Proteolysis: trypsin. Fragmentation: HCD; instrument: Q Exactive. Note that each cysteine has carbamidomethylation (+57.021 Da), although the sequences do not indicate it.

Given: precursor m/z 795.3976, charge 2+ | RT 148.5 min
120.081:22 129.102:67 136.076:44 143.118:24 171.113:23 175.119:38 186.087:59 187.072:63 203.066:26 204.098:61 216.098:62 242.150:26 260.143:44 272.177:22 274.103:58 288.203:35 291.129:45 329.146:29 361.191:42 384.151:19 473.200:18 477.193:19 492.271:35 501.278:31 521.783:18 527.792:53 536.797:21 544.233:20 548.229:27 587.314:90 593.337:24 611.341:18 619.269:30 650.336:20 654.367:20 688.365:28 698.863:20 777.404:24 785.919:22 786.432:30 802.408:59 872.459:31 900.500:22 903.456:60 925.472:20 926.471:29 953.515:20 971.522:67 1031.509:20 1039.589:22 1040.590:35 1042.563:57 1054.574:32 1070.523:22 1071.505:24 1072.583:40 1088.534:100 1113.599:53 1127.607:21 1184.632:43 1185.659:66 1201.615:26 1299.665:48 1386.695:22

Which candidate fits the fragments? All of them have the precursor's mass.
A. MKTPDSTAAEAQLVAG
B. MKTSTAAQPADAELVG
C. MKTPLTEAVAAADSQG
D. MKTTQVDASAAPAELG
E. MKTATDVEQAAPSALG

C
Matching b and y ions: 2 for A, 2 for B, 16 for C, 2 for D and 2 for E.

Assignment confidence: 99%
Explained peaks: 204.098 -> y(2), 291.129 -> y(3), 477.193 -> y(5), 548.229 -> y(6), 619.269 -> y(7), 260.143 -> b(2), 361.191 -> b(3), 872.459 -> b(8), 971.522 -> b(9), 1042.563 -> b(10), 521.783 -> b(10)²⁺, 1113.599 -> b(11), 1184.632 -> b(12), 1299.665 -> b(13), 650.336 -> b(13)²⁺, 1386.695 -> b(14), 186.087 -> y(2)-H2O, 187.072 -> y(2)-NH3, 274.103 -> y(3)-NH3, 654.367 -> b(6)-H2O, 953.515 -> b(9)-H2O, 242.150 -> internal AVA, 329.146 -> internal AAAD, 611.341 -> internal PLTEAV